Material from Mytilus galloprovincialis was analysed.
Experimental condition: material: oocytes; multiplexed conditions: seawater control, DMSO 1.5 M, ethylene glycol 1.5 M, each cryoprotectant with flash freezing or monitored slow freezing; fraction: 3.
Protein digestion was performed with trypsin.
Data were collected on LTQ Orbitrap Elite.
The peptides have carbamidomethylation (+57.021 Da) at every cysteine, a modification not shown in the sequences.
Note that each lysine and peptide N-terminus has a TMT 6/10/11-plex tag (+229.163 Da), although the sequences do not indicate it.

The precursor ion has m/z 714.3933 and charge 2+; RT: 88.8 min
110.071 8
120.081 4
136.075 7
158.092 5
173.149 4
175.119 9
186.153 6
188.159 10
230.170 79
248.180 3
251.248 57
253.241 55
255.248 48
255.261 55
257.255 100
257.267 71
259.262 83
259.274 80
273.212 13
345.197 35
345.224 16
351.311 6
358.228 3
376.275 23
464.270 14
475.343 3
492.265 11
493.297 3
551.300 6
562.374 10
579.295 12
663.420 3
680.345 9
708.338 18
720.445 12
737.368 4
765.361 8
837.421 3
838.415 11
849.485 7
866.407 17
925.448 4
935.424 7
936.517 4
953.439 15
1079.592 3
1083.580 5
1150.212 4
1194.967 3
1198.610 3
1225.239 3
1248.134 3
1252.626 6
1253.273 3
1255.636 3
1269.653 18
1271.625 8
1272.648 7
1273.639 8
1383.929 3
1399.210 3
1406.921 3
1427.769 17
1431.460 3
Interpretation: DFSEGTSVK - near certain
Modifications: only the fixed ones | Monoisotopic mass: 1426.7710 Da | Mass error: +0.8 ppm | Matched intensity: 32% | Bond coverage: 8 of 8 | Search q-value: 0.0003 | From protein: Ras modification protein ERF4 (MGAL_10B035129, A0A8B6BKG7) | Position in protein: 20-28 | Taxon: Mytilus galloprovincialis
Identified fragments: 120.081 is F immonium; 230.170 is intact tag; 345.197 is b1; 376.275 is y1; 464.270 is a2; 475.343 is y2; 492.265 is b2; 551.300 is a3; 562.374 is y3; 579.295 is b3; 663.420 is y4; 680.345 is a4; 708.338 is b4; 720.445 is y5; 737.368 is a5; 765.361 is b5; 838.415 is a6; 849.485 is y6; 866.407 is b6; 925.448 is a7; 935.424 is b7-18; 936.517 is y7; 953.439 is b7; 1083.580 is y8; 1427.769 is precursor